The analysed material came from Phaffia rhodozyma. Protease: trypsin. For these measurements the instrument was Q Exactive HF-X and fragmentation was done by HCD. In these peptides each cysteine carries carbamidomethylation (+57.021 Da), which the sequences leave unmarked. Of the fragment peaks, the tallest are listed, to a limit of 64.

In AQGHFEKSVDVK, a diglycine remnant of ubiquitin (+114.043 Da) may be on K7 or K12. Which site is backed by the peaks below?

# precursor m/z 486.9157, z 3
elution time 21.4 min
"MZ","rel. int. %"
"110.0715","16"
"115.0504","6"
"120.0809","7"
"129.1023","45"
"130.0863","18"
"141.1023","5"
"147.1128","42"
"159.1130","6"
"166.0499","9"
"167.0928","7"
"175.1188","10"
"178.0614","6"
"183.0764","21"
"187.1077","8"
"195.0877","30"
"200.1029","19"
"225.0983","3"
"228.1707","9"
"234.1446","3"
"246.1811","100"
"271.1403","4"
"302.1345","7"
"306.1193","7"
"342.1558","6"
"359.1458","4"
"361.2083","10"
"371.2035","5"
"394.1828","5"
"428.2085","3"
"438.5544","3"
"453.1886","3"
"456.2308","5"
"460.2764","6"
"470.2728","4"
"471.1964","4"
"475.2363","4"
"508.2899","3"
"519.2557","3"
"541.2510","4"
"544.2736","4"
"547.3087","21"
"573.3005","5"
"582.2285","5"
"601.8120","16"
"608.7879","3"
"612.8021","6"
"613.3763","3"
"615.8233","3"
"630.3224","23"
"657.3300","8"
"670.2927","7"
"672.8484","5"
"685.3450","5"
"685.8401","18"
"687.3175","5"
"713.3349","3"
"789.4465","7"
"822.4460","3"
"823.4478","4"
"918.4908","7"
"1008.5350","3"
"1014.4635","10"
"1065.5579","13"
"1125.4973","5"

Evidence: y1 at 147.1128, y2 at 246.1811 and y5 at 547.3087. Fits K7. Does not fit K12. The modification is placed on K7, which gives AQGHFEK[GG]SVDVK.

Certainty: 99%
Fragment annotation:
ion	m/z
immonium H	110.0715
immonium F	120.0809
y1-H2O	129.1023
y1-NH3	130.0863
y1	147.1128
internal SV-CO	159.1130
internal GH-CO	167.0928
b2-NH3	183.0764
internal SV	187.1077
internal GH	195.0877
b2	200.1029
y2-H2O	228.1707
y2	246.1811
internal SVD	302.1345
internal GHF	342.1558
y3	361.2083
b4	394.1828
y4	460.2764
internal GHFE	471.1964
internal FEK[GG]	519.2557
b5	541.2510
internal K[GG]SVD	544.2736
y5	547.3087
y9 2+	601.8120
y10 2+	630.3224
b6	670.2927
y11-H2O 2+	685.3450
y11-NH3 2+	685.8401
y6	789.4465
y7	918.4908
y8	1065.5579